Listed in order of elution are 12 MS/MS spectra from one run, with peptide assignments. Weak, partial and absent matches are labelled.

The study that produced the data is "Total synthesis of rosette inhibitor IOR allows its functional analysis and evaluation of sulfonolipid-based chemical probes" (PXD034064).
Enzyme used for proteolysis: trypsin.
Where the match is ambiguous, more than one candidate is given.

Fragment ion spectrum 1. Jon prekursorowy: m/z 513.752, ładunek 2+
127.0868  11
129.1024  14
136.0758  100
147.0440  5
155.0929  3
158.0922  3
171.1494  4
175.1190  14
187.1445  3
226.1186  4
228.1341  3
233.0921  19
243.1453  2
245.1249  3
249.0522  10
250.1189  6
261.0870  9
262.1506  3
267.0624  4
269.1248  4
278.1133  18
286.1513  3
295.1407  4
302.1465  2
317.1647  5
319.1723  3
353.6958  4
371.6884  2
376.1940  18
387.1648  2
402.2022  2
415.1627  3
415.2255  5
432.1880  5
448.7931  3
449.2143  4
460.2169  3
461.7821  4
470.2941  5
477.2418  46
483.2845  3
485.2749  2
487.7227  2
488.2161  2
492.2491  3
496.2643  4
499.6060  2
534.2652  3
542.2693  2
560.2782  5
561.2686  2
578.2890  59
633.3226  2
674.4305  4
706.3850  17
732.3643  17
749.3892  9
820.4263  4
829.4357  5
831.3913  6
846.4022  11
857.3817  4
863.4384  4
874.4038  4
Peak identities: 175.1190 -> y1 | 262.1506 -> y2 | 319.1723 -> y3 | 376.1940 -> y4 | 477.2418 -> y5 | 578.2890 -> y6 | 749.3892 -> y7 | 863.4384 -> y8 | 278.1133 -> b2 | 449.2143 -> b3 | 158.0922 -> y1-NH3 | 245.1249 -> y2-NH3 | 302.1465 -> y3-NH3 | 460.2169 -> y5-NH3 | 560.2782 -> y6-H2O | 732.3643 -> y7-NH3 | 846.4022 -> y8-NH3 | 261.0870 -> b2-NH3 | 432.1880 -> b3-NH3 | 250.1189 -> a2 | 286.1513 -> int(NK[Carbamyl]) | 136.0758 -> Y immonium
Peptide: YNK[Carbamyl]TTGGSR
Chance of being right: 0.90
Calculated mass: 1025.4890 Da
Bonds covered: 8 of 8
Protein: Ribosomal protein L15 (PTSG_08152, F2UI53)
Position in protein: 180-188

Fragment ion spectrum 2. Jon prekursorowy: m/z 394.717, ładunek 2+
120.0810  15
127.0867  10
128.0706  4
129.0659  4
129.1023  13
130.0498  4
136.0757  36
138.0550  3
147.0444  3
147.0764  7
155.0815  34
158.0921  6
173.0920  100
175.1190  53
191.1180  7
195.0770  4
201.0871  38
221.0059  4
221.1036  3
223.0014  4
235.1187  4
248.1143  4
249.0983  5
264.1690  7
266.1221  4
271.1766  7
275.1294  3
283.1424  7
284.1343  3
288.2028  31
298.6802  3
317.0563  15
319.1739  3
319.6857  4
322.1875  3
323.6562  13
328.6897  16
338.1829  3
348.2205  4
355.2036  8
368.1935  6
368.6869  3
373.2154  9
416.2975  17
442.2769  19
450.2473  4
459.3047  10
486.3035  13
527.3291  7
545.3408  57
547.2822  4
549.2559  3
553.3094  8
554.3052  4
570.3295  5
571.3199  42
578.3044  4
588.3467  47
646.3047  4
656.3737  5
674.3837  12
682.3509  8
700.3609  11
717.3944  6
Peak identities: -
Peptide: no peptide assigned

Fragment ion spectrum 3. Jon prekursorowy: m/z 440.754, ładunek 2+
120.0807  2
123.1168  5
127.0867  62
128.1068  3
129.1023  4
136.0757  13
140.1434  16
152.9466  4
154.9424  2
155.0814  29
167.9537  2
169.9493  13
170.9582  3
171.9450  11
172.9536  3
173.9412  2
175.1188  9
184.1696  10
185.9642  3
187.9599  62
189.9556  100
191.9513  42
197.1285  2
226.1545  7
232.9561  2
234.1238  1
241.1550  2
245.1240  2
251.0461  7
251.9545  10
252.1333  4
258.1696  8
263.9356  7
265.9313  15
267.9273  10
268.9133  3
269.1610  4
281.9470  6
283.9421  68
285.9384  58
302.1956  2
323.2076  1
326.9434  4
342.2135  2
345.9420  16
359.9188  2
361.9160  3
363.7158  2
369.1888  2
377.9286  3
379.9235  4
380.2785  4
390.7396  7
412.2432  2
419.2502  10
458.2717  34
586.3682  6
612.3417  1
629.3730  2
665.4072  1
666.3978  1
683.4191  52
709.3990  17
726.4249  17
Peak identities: 175.1188 -> y1 | 458.2717 -> y4 | 629.3730 -> y5 | 726.4249 -> y6 | 363.7158 -> y6²⁺ | 412.2432 -> y7²⁺ | 155.0814 -> b2 | 252.1333 -> b3 | 245.1240 -> y2-NH3 | 612.3417 -> y5-NH3 | 709.3990 -> y6-NH3 | 234.1238 -> b3-H2O | 127.0867 -> a2
Peptide: GPPK[Carbamyl]PVSR
Chance of being right: 0.90
Calculated mass: 879.4927 Da
Bonds covered: 5 of 7
Protein: Ras GTPase-activating protein 1-like (PTSG_00450, F2TWI5)
Position in protein: 336-343

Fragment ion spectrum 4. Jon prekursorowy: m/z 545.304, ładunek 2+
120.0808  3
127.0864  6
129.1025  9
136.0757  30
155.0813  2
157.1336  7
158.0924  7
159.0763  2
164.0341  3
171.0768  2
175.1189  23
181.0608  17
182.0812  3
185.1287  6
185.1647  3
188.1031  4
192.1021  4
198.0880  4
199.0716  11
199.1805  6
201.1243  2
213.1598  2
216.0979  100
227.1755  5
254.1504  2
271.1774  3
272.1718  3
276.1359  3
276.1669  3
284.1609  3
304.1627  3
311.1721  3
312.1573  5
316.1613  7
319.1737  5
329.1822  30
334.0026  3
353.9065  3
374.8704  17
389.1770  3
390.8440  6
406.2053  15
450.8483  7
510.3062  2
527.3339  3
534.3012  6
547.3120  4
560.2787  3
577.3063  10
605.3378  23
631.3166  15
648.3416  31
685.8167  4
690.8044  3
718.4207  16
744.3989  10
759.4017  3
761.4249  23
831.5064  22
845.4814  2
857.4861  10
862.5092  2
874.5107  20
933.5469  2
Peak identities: 175.1189 -> y1 | 319.1737 -> y3 | 406.2053 -> y4 | 577.3063 -> y5 | 648.3416 -> y6 | 761.4249 -> y7 | 874.5107 -> y8 | 216.0979 -> b2 | 329.1822 -> b3 | 158.0924 -> y1-NH3 | 389.1770 -> y4-NH3 | 560.2787 -> y5-NH3 | 631.3166 -> y6-NH3 | 316.1613 -> y6-NH3²⁺ | 744.3989 -> y7-NH3 | 857.4861 -> y8-NH3 | 198.0880 -> b2-H2O | 199.0716 -> b2-NH3 | 311.1721 -> b3-H2O | 312.1573 -> b3-NH3 | 188.1031 -> a2 | 157.1336 -> int(IA-CO) | 185.1287 -> int(IA) | 199.1805 -> int(LI-CO) | 227.1755 -> int(LI)
Peptide: SQLIAK[Carbamyl]SGSR
Chance of being right: 0.90
Calculated mass: 1088.5938 Da
Bonds covered: 7 of 9
Protein: Dynein (PTSG_10104, F2UPH9)
Position in protein: 27-36

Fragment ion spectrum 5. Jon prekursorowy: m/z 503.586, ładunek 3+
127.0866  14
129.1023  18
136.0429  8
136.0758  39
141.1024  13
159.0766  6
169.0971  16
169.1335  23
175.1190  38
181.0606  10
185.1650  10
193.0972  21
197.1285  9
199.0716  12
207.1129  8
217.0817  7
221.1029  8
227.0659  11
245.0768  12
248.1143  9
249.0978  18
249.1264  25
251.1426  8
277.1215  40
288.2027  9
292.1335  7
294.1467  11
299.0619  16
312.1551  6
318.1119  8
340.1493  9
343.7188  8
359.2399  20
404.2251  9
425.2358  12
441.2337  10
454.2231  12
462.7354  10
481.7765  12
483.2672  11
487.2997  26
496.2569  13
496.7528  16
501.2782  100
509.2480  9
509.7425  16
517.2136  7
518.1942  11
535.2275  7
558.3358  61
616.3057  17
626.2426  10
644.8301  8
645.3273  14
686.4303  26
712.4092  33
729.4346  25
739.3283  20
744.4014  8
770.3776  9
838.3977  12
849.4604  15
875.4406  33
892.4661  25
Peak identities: 175.1190 -> y1 | 404.2251 -> y3 | 501.2782 -> y4 | 251.1426 -> y4²⁺ | 616.3057 -> y5 | 462.7354 -> y7²⁺ | 245.0768 -> b2 | 483.2672 -> y4-H2O | 770.3776 -> y6-NH3 | 454.2231 -> y7-NH3²⁺ | 227.0659 -> b2-H2O | 340.1493 -> b3-H2O | 875.4406 -> b7-H2O | 217.0817 -> a2
Peptide: EDLVQHK[Carbamyl]DPTQR
Chance of being right: 0.85
Not ruled out: something else (0.15)
Calculated mass: 1507.7379 Da
Bonds covered: 6 of 11
Protein: Uncharacterized protein (PTSG_00811, F2TXJ6)
Position in protein: 259-270

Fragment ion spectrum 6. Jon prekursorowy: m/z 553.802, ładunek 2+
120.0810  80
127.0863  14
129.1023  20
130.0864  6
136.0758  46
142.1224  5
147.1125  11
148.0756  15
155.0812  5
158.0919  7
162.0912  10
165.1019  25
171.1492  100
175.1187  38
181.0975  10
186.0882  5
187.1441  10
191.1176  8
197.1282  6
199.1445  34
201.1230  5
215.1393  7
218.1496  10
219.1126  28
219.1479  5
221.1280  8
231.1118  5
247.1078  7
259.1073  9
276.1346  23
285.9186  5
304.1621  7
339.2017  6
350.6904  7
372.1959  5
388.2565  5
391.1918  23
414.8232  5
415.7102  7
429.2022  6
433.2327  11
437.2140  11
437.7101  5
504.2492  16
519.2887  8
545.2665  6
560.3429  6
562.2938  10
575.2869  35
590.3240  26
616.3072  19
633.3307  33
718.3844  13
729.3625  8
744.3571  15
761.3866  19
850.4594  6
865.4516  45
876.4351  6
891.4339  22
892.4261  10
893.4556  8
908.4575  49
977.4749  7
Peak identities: 175.1187 -> y1 | 304.1621 -> y2 | 391.1918 -> y3 | 562.2938 -> y4 | 633.3307 -> y5 | 761.3866 -> y6 | 908.4575 -> y7 | 199.1445 -> b2 | 158.0919 -> y1-NH3 | 545.2665 -> y4-NH3 | 616.3072 -> y5-NH3 | 744.3571 -> y6-NH3 | 372.1959 -> y6-H2O²⁺ | 891.4339 -> y7-NH3 | 171.1492 -> a2 | 276.1346 -> int(FQ) | 120.0810 -> F immonium
Peptide: VVFQAK[Carbamyl]SER
Chance of being right: 0.90
Calculated mass: 1105.5880 Da
Bonds covered: 7 of 8
Protein: MYO2 protein (PTSG_01196, F2U133)
Position in protein: 245-253

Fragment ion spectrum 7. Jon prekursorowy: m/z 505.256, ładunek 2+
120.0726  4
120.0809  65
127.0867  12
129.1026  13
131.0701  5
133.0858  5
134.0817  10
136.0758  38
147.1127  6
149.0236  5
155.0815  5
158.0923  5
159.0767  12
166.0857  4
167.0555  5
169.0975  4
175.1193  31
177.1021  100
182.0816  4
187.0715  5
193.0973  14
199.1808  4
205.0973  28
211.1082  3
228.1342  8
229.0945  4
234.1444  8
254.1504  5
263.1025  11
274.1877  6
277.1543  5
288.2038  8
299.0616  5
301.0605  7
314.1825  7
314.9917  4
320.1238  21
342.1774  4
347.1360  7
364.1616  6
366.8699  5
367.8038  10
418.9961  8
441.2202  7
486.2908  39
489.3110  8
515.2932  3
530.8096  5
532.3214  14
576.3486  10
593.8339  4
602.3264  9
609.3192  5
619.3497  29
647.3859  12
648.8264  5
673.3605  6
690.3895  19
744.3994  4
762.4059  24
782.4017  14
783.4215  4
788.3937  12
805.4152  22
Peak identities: 175.1193 -> y1 | 274.1877 -> y2 | 532.3214 -> y4 | 619.3497 -> y5 | 690.3895 -> y6 | 805.4152 -> y7 | 205.0973 -> b2 | 320.1238 -> b3 | 158.0923 -> y1-NH3 | 515.2932 -> y4-NH3 | 602.3264 -> y5-NH3 | 673.3605 -> y6-NH3 | 788.3937 -> y7-NH3 | 177.1021 -> a2 | 159.0767 -> int(AS) | 187.0715 -> int(DA) | 263.1025 -> int(FD) | 120.0809 -> F immonium
Peptide: GFDASSK[Carbamyl]VR
Chance of being right: 0.90
Calculated mass: 1008.4989 Da
Bonds covered: 6 of 8
Protein: Dynein heavy chain, cytoplasmic (PTSG_06350, F2UCN3)
Position in protein: 3985-3993

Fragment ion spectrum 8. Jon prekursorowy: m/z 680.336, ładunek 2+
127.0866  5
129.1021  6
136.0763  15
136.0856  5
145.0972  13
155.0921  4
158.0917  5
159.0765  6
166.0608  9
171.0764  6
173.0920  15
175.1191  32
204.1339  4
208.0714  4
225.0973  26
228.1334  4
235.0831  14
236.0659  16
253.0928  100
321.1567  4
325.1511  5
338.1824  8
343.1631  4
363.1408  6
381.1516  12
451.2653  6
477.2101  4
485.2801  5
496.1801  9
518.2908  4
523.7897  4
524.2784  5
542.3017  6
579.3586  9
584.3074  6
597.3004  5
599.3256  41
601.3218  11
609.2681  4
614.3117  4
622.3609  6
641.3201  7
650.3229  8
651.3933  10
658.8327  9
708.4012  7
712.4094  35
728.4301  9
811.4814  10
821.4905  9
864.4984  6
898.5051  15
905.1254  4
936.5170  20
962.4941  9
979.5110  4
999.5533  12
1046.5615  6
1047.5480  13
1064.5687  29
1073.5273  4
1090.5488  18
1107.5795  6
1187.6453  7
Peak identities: 175.1191 -> y1 | 338.1824 -> y2 | 451.2653 -> y3 | 622.3609 -> y4 | 864.4984 -> y6 | 979.5110 -> y7 | 1107.5795 -> y8 | 253.0928 -> b2 | 381.1516 -> b3 | 496.1801 -> b4 | 609.2681 -> b5 | 158.0917 -> y1-NH3 | 321.1567 -> y2-NH3 | 962.4941 -> y7-NH3 | 1090.5488 -> y8-NH3 | 614.3117 -> y9-NH3²⁺ | 235.0831 -> b2-H2O | 363.1408 -> b3-H2O | 225.0973 -> a2 | 136.0763 -> Y immonium
Peptide: DHQDLEK[Carbamyl]IYR
Chance of being right: 0.85
Not ruled out: something else (0.15)
Calculated mass: 1358.6579 Da
Bonds covered: 8 of 9

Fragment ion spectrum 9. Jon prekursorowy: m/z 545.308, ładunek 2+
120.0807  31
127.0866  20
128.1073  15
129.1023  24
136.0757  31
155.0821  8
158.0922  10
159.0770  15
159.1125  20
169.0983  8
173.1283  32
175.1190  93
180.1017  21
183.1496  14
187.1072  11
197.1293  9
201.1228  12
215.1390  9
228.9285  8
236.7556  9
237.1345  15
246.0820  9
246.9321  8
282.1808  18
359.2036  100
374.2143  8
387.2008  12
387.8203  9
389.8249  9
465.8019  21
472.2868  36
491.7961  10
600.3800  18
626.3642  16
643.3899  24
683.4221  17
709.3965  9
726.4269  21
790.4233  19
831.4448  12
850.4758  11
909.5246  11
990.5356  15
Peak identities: 175.1190 -> y1 | 359.2036 -> y3 | 472.2868 -> y4 | 643.3899 -> y5 | 790.4233 -> y6 | 990.5356 -> y8 | 187.1072 -> b2 | 158.0922 -> y1-NH3 | 626.3642 -> y5-NH3 | 726.4269 -> y6-CH4SO | 387.2008 -> y6-NH3²⁺ | 169.0983 -> b2-H2O | 282.1808 -> b3-H2O | 159.1125 -> a2 | 173.1283 -> int(SL-CO) | 201.1228 -> int(SL)
Peptide: VSLM[Oxidation]K[Carbamyl]IPSR
Chance of being right: 0.90
Calculated mass: 1088.6012 Da
Bonds covered: 7 of 8
Protein: Eukaryotic translation initiation factor 3 subunit B (PTSG_00926, F2TXW4)
Position in protein: 324-332

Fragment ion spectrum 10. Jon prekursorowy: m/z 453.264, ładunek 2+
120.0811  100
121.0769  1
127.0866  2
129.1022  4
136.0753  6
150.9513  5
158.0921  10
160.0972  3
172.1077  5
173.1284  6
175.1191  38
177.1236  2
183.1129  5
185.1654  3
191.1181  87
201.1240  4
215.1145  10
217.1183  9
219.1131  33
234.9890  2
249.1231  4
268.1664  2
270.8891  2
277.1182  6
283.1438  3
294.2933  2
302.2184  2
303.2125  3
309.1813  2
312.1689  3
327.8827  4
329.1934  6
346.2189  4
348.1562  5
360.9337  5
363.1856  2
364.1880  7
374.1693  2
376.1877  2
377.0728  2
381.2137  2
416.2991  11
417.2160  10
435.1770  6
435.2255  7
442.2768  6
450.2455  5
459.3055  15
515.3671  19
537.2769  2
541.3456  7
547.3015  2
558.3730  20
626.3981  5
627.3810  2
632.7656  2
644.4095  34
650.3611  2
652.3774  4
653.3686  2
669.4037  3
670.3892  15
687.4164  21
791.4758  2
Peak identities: 175.1191 -> y1 | 346.2189 -> y2 | 459.3055 -> y3 | 558.3730 -> y4 | 687.4164 -> y5 | 219.1131 -> b2 | 348.1562 -> b3 | 158.0921 -> y1-NH3 | 329.1934 -> y2-NH3 | 442.2768 -> y3-NH3 | 541.3456 -> y4-NH3 | 669.4037 -> y5-H2O | 670.3892 -> y5-NH3 | 191.1181 -> a2 | 249.1231 -> int(FE-CO) | 277.1182 -> int(FE) | 376.1877 -> int(FEV) | 120.0811 -> F immonium
Peptide: AFEVLK[Carbamyl]R
Chance of being right: 0.90
Calculated mass: 904.5131 Da
Bonds covered: 5 of 6
Protein: isoleucine--tRNA ligase (PTSG_12343, F2UBS1)
Position in protein: 942-948

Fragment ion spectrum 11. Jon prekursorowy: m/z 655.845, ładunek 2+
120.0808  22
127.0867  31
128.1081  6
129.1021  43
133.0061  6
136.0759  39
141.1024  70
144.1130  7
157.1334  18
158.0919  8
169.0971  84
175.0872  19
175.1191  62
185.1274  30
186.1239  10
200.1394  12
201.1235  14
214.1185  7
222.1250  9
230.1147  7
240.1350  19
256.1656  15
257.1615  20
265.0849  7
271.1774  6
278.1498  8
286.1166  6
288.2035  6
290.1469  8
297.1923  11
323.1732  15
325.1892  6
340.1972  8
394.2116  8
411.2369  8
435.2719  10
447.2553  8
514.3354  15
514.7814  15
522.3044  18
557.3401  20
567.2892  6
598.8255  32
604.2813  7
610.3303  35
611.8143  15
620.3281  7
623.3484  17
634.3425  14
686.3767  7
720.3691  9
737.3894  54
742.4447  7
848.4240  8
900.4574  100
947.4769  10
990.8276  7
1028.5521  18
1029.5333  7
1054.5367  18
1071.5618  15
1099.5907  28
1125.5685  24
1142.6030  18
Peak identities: 175.1191 -> y1 | 288.2035 -> y2 | 435.2719 -> y3 | 522.3044 -> y4 | 623.3484 -> y5 | 737.3894 -> y6 | 900.4574 -> y7 | 1071.5618 -> y8 | 1142.6030 -> y9 | 620.3281 -> y10²⁺ | 169.0971 -> b2 | 240.1350 -> b3 | 411.2369 -> b4 | 158.0919 -> y1-NH3 | 271.1774 -> y2-NH3 | 720.3691 -> y6-NH3 | 1054.5367 -> y8-NH3 | 1125.5685 -> y9-NH3 | 611.8143 -> y10-NH3²⁺ | 222.1250 -> b3-H2O | 394.2116 -> b4-NH3 | 141.1024 -> a2 | 340.1972 -> int(PAK[Carbamyl]) | 120.0808 -> F immonium | 136.0759 -> Y immonium
Peptide: APAK[Carbamyl]YNTSFLR
Chance of being right: 0.90
Calculated mass: 1309.6779 Da
Bonds covered: 10 of 10
Protein: ABC transporter (PTSG_10425, F2UPM1)
Position in protein: 452-462

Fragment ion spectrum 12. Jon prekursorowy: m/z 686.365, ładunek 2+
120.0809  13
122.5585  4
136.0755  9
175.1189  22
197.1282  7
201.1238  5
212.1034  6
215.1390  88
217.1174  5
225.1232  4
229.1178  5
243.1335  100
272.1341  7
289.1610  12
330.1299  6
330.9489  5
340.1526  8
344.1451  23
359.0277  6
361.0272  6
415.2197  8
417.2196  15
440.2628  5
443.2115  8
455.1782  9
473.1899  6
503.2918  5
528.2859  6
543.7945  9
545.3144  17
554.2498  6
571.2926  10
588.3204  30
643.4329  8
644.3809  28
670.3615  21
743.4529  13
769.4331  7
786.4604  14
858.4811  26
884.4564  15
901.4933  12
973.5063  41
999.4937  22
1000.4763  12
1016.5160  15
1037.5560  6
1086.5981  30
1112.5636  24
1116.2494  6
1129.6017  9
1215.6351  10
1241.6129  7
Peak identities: -
Peptide: unknown